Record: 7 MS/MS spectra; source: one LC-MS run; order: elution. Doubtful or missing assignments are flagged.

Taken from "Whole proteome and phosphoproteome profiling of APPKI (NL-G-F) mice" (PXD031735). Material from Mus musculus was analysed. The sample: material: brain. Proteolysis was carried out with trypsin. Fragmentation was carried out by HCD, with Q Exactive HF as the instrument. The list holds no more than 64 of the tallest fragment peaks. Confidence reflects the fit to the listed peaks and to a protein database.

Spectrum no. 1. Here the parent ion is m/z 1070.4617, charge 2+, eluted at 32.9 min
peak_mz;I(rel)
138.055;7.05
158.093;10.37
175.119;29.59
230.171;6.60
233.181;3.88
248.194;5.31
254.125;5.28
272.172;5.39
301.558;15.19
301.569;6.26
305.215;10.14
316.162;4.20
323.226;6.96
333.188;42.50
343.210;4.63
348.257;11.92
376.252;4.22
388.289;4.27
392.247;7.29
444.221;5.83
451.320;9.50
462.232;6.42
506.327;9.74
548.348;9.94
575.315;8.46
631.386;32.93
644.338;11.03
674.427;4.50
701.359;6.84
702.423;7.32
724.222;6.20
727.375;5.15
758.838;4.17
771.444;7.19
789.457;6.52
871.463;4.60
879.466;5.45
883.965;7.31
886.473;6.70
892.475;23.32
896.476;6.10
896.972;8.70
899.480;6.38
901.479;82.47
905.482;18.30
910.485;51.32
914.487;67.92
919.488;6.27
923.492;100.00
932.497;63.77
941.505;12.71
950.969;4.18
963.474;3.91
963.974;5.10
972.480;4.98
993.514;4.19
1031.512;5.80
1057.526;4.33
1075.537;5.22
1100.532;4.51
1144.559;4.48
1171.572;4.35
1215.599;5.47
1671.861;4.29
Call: (+304.21)-SRT(+79.97)AS(+79.97)GSSVTS(+79.97)LEGTR
Confidence: 0.40
Runners-up: (+304.21)-SRT(+79.97)ASGSSVT(+79.97)S(+79.97)LEGTR (prob. 0.10); (+304.21)-SRT(+79.97)ASGSS(+79.97)VTS(+79.97)LEGTR (prob. 0.10); (+304.21)-SRT(+79.97)ASGS(+79.97)SVTS(+79.97)LEGTR (prob. 0.10)
The site of the modification is ambiguous.
Observed mass: 2138.909 Da
Fragment ions (first sequence): y1 (175.119), y3 (333.188), y4 (462.232), y5 (575.315), b1 (392.247), b2 (548.348), y1-NH3 (158.093), y3-NH3 (316.162), y4-H2O (444.221), y6-H3PO4 (644.338), y11-H3PO4 (1075.537), b3-H3PO4 (631.386), b4-H3PO4 (702.423), intact tag (305.215)

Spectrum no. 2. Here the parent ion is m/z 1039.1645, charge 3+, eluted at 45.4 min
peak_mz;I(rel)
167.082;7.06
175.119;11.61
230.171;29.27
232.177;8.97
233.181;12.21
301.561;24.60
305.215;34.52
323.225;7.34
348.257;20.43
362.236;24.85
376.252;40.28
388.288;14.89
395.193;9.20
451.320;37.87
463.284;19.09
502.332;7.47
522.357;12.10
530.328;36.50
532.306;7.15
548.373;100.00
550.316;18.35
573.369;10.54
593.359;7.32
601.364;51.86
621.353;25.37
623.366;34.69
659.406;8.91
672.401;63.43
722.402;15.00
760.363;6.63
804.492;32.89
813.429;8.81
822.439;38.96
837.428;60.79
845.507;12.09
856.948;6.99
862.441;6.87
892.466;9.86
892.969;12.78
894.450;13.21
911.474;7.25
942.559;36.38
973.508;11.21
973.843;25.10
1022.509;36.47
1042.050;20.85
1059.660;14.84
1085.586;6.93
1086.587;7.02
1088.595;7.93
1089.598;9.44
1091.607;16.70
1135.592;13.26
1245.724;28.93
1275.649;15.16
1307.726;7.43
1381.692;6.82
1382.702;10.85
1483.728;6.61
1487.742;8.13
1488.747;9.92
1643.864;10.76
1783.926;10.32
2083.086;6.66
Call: (+304.21)-QFRDY(+79.97)C(+57.02)AIC(+57.02)SRWEWPGAPK(+304.21)
Confidence: 0.30
Observed mass: 3114.472 Da
Fragment ions: y1 (451.320), y2 (548.373), y7 (1088.595), y4-NH3 (659.406), intact tag (305.215), y7 M+1 (1089.598)

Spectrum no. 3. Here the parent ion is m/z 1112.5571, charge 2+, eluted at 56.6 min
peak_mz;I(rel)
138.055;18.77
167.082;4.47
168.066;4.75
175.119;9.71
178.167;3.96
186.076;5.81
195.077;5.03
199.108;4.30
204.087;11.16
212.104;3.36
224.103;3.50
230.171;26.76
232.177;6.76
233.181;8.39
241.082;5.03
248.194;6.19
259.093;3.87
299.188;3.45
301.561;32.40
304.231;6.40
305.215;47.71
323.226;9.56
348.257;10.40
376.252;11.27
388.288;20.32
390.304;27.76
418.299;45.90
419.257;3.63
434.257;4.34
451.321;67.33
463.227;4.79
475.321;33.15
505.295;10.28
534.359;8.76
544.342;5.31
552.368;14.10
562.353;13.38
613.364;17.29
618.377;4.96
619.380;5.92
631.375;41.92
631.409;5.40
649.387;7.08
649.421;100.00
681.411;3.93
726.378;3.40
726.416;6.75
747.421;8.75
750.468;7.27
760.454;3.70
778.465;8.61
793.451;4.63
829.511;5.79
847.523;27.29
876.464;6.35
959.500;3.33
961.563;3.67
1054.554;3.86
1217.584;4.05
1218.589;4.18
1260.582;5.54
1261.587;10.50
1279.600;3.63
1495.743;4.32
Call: (+304.21)-LGSSPT(+79.97)SSC(+57.02)NPTPTK(+304.21) with an M+2 precursor
Confidence: 0.30
Runners-up: (+304.21)-LGSSPTS(+79.97)SC(+57.02)NPTPTK(+304.21) with an M+2 precursor (prob. 0.25); (+304.21)-LGSSPTSS(+79.97)C(+57.02)NPTPTK(+304.21) with an M+2 precursor (prob. 0.25); (+304.21)-LGSS(+79.97)PTSSC(+57.02)NPTPTK(+304.21) with an M+2 precursor (prob. 0.15)
The site of the modification is ambiguous.
Taxon: Mus musculus
Observed mass: 2223.100 Da (M+2 peak)
Fragment ions (first sequence): y1 (451.321), y2 (552.368), y3 (649.421), y4 (750.468), y5 (847.523), y6 (961.563), b1 (418.299), b2 (475.321), b3 (562.353), b4 (649.387), y3-H2O (631.409), y5-H2O (829.511), b3-H2O (544.342), b4-H2O (631.375), a1 (390.304), a3 (534.359), int. PT (199.108), int. NP (212.104), intact tag (305.215)

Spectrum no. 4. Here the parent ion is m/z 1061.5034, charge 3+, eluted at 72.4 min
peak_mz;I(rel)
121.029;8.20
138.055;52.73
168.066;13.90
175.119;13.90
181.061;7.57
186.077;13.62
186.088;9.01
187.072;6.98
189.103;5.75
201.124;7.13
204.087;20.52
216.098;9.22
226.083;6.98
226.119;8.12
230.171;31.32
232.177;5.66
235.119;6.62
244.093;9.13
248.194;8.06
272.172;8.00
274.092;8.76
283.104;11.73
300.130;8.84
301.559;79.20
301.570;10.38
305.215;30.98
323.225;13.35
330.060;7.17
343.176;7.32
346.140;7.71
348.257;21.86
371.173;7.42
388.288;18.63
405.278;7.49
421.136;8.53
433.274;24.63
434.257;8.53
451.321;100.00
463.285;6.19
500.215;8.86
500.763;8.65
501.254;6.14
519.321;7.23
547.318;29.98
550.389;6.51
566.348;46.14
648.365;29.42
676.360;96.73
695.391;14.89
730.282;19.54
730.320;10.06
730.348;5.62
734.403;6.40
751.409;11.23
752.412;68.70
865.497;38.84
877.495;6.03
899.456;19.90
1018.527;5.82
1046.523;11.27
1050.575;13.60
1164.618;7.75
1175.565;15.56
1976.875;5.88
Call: (+304.21)-QNEPGS(+79.97)FESQSSLDQNGQLGEDK(+304.21)
Confidence: 0.95
Chemical formula: C117[13C]14H207N32[15N]4O53P
Error: +5.8 ppm
Matched intensity: 55%
Taxon: Mus musculus
Observed mass: 3181.488 Da
Fragment ions: y1 (451.321), y2 (566.348), y3 (695.391), y4 (752.412), y5 (865.497), y7 (1050.575), y8 (1164.618), b1 (433.274), b2 (547.318), b3 (676.360), y4-H2O (734.403), b6-H3PO4 (899.456), b7-H3PO4 (1046.523), b8-H3PO4 (1175.565), a1 (405.278), a2 (519.321), a3 (648.365), int. GQ (186.088), int. GE (187.072), int. SL (201.124), int. SQ (216.098), int. NE-H2O (226.083), int. NE (244.093), int. QNG (300.130), intact tag (305.215)

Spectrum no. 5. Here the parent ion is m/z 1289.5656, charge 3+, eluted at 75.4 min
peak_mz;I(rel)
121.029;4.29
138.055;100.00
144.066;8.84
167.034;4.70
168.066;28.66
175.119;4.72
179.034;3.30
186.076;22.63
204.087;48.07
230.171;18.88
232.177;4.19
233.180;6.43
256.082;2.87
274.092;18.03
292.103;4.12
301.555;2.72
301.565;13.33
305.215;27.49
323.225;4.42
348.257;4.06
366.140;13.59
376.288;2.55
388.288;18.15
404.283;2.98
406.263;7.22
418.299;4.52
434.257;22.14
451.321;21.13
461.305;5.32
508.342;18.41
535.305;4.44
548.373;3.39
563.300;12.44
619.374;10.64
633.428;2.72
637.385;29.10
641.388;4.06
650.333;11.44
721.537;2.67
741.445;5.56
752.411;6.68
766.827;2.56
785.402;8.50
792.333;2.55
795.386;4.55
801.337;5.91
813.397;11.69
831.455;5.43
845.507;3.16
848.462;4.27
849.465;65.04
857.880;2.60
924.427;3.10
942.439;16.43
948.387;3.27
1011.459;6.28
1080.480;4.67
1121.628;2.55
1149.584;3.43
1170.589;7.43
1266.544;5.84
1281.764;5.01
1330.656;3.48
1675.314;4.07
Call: (+304.21)-EESYES(+79.97)S(+79.97)GEHES(+79.97)LTM(+15.99)ESLK(+304.21)PDEGK(+304.21)
Confidence: 0.35
Runners-up: (+304.21)-EESYES(+79.97)S(+79.97)GEHESLT(+79.97)M(+15.99)ESLK(+304.21)PDEGK(+304.21) (prob. 0.20); (+304.21)-EESYES(+79.97)SGEHES(+79.97)LT(+79.97)M(+15.99)ESLK(+304.21)PDEGK(+304.21) (prob. 0.20); (+304.21)-EESYES(+79.97)S(+79.97)GEHESLTM(+15.99)ES(+79.97)LK(+304.21)PDEGK(+304.21) (prob. 0.05)
The site of the modification is ambiguous.
Observed mass: 3865.675 Da
Fragment ions (first sequence): y1 (451.321), y2 (508.342), y3 (637.385), y4 (752.411), y5 (849.465), y6 (1281.764), y6(2+) (641.388), y8(2+) (741.445), b1 (434.257), b2 (563.300), b3 (650.333), b4 (813.397), b5 (942.439), y3-H2O (619.374), y5-H2O (831.455), y18-H3PO4(2+) (1330.656), b4-H2O (795.386), b5-H2O (924.427), b6-H3PO4 (1011.459), a1 (406.263), a2 (535.305), a4 (785.402), int. SLK(+304.21) (633.428), intact tag (305.215)

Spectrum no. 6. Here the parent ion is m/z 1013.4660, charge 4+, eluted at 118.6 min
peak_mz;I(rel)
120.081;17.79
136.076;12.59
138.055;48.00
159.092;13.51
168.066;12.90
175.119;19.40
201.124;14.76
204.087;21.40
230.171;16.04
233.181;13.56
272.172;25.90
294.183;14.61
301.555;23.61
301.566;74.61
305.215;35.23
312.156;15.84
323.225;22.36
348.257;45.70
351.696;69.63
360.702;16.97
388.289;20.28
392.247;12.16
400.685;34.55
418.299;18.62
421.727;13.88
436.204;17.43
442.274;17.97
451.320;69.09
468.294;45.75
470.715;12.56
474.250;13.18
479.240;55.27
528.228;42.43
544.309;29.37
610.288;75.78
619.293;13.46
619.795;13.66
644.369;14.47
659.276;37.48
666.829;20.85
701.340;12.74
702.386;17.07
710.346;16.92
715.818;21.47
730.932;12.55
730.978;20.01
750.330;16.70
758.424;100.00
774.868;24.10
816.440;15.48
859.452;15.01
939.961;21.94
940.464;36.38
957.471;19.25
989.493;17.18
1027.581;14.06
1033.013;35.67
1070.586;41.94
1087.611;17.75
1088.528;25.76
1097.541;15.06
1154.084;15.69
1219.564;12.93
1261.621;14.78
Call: (+304.21)-RGS(+79.97)DAS(+79.97)DFDISEIQSVC(+57.02)SDVETVPQTHRPVPR with an M+2 precursor
Confidence: 0.60
Runners-up: (+304.21)-RGS(+79.97)DAS(+79.97)DFDISEIQ(+0.98)SVC(+57.02)SDVETVPQTHRPVPR with an M+1 precursor (prob. 0.25)
The extra dalton could be deamidation or an isotope peak.
Taxon: Mus musculus
Observed mass: 4049.835 Da (M+2 peak)
Fragment ions (first sequence): y1 (175.119), y2 (272.172), y4 (468.294), y9 (1087.611), y9(2+) (544.309), y11(2+) (644.369), y13(2+) (758.424), y15(2+) (859.452), b4(2+) (400.685), b5(2+) (436.204), y9-NH3 (1070.586), b3-H3PO4(2+) (294.183), b4-H3PO4 (702.386), b4-H3PO4(2+) (351.696), b6-H3PO4(2+) (470.715), b7-H3PO4(2+) (528.228), b9-H3PO4(2+) (659.276), b10-H3PO4(2+) (715.818), immonium F (120.081), intact tag (305.215)

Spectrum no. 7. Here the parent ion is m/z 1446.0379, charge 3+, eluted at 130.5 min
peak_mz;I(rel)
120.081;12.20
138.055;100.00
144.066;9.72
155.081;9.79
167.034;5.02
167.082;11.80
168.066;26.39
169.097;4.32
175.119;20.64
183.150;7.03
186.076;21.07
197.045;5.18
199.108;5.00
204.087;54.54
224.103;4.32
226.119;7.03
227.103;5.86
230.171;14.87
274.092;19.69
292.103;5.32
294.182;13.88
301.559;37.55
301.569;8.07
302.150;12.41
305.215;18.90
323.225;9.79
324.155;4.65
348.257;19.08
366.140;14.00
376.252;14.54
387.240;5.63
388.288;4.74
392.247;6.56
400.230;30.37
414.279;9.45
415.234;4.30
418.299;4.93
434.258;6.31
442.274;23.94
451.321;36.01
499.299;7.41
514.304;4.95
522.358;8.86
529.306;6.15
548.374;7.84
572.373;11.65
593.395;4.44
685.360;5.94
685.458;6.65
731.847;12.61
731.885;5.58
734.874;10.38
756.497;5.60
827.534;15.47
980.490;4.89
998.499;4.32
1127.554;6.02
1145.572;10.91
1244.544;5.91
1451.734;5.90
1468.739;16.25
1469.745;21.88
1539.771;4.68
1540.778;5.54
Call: (+304.21)-HSSSGGQAFPS(+79.97)PGFLVIS(+79.97)PSAFTAAPPEGTSSSNIVPQR with an M+2 precursor
Confidence: 0.10
Runners-up: (+304.21)-HSSS(+79.97)GGQAFPSPGFLVIS(+79.97)PSAFTAAPPEGTSSSNIVPQR with an M+2 precursor (prob. 0.05); (+304.21)-HSSS(+79.97)GGQAFPS(+79.97)PGFLVISPSAFTAAPPEGTSSSNIVPQR with an M+2 precursor (prob. 0.05); (+304.21)-HSS(+79.97)SGGQAFPSPGFLVIS(+79.97)PSAFTAAPPEGTSSSNIVPQR with an M+2 precursor (prob. 0.05)
The site of the modification is ambiguous.
Observed mass: 4335.092 Da (M+2 peak)
Fragment ions (first sequence): y1 (175.119), y3 (400.230), y4 (499.299), y14 (1468.739), y14(2+) (734.874), y15 (1539.771), b1 (442.274), b2 (529.306), b4-H2O (685.360), b8-H2O (998.499), a1 (414.279), int. PGF (302.150), int. PPE (324.155), int. PGFL (415.234), int. PGFLV (514.304), immonium F (120.081), intact tag (305.215), y14 M+1 (1469.745), y15 M+1 (1540.778)